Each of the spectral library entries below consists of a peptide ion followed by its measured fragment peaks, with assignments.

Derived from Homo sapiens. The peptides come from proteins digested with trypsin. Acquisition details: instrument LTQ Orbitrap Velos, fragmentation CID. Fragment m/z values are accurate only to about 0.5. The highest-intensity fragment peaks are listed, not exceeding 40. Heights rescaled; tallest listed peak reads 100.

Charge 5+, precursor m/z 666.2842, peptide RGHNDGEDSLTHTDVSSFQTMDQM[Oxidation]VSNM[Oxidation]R
436.33  29.10 [y3]
440.85  23.88
523.20  60.35 [y4]
524.27  22.55 [y4 M+1]
574.71  22.12
579.49  31.32
604.30  22.67 [y5-H2O]
622.27  56.15 [y5]
623.59  44.53
636.33  32.59
645.98  21.62
649.39  21.42
650.08  44.29
652.74  22.60
653.56  99.41
655.12  24.83
656.28  100.00
657.29  46.22
660.15  23.58
677.65  39.77
695.52  42.80 [b19(3+)]
702.61  31.52
723.27  68.41
724.21  41.33
729.25  37.40 [b20(3+)]
769.44  30.03 [y6]
797.48  20.00
805.16  24.08
818.02  19.56 [b15(2+)]
846.44  20.52
847.80  38.35 [y14(2+)]
864.53  19.90 [b8-NH3]
888.09  30.22
895.93  47.49
896.73  28.78
897.49  54.15 [y7]
903.12  64.01 [b24(3+)]
904.24  34.91
905.77  22.01
1012.66  26.22 [y8]
Probability correct: 0.95